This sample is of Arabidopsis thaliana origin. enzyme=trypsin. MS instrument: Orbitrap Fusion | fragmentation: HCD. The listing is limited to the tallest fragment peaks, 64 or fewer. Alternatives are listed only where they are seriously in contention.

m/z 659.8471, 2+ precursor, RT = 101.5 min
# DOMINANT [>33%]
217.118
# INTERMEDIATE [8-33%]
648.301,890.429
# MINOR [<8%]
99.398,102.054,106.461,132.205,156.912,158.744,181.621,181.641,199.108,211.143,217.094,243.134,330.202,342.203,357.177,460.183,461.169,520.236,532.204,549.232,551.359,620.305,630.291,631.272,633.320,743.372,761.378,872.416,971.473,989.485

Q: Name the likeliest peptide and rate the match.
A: QYADAVIEVLPT (99%)

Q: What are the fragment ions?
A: 217.118 -> y2; 890.429 -> b8; 648.301 -> b6; 549.232 -> b5; 532.204 -> b5-17; 631.272 -> b6-17; 461.169 -> b4-17; 872.416 -> b8-18; 630.291 -> b6-18; 761.378 -> b7; 357.177 -> internal ADAV; 330.202 -> y3; 199.108 -> y2-18; 620.305 -> a6; 342.203 -> internal VIE; 989.485 -> b9; 971.473 -> b9-18; 243.134 -> internal IE; 743.372 -> b7-18; 460.183 -> b4-18; 211.143 -> internal LP; 102.054 -> y1-18

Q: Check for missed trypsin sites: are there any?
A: No missed cleavages.

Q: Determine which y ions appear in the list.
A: y2 and y3.